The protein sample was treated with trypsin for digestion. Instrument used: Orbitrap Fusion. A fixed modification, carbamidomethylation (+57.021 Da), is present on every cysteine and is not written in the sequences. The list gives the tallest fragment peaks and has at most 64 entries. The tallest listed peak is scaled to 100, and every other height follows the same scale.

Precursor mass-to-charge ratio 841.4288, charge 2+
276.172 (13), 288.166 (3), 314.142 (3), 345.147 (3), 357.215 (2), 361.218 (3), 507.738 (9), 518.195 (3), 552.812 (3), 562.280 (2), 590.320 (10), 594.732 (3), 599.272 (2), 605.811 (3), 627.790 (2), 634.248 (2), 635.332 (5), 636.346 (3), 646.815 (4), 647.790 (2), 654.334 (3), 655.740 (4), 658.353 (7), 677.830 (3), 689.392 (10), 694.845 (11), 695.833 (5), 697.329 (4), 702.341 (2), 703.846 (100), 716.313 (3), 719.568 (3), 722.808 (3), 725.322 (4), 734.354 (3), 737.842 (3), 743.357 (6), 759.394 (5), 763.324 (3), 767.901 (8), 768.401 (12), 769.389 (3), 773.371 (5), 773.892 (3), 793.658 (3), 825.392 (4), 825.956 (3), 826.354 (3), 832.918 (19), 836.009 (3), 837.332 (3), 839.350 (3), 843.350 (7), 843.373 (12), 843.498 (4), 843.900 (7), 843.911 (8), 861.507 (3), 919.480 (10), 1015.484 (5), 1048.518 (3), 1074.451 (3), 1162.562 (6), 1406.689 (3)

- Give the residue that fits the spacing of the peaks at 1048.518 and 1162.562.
  Measured gap 114.044 versus residue mass 114.043: a match to asparagine (N).

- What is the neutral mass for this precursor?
  First m/z − 1.00728, then × 2: 1680.843 Da.

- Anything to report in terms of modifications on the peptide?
  No, nothing to report.

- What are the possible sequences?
  1. FKPFNETEVTQSVR	confident, 99%

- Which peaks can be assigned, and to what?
  703.846 y(12)++, 832.918 prec-NH3++, 276.172 b(2), 768.401 y(13)++ 13C, 694.845 y(12)-H2O++, 590.320 y(5), 919.480 y(8), 689.392 y(6), 767.901 y(13)++, 1162.562 y(10), 695.833 b(12)-H2O++, 759.394 y(13)-NH3++, 646.815 y(11)-NH3++, 1406.689 y(12), 1048.518 y(9), 361.218 y(3)

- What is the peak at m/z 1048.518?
  m/z 1048.518 corresponds to y(9), i.e. the last 9 residues (ETEVTQSVR), charge 1+.

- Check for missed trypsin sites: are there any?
  Count: 0.

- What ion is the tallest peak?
  The annotation at m/z 703.846 is y(12)++, which stands for the last 12 residues (PFNETEVTQSVR), charge 2+.